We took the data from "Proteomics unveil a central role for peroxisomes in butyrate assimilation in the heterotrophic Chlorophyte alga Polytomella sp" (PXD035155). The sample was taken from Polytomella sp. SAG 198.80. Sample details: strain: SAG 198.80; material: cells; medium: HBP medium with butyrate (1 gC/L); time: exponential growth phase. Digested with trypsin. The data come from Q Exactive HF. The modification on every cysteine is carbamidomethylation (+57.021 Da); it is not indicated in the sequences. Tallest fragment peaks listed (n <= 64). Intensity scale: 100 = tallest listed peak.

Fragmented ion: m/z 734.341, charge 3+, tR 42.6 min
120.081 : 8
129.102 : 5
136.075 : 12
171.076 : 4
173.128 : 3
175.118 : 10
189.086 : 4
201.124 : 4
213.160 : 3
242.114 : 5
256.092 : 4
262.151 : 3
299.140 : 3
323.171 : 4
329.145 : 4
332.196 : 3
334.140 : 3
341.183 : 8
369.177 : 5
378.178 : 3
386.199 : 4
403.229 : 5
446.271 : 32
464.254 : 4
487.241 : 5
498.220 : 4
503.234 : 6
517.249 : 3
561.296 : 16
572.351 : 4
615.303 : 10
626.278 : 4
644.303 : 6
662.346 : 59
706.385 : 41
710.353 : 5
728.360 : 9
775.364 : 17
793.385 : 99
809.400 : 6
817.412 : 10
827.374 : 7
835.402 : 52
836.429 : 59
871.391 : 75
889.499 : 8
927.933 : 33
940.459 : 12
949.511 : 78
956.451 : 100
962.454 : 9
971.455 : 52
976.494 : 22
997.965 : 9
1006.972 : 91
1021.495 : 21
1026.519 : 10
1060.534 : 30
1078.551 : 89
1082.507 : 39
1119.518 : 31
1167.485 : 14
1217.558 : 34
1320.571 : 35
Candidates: unassigned
Neutral mass: 2200.001 Da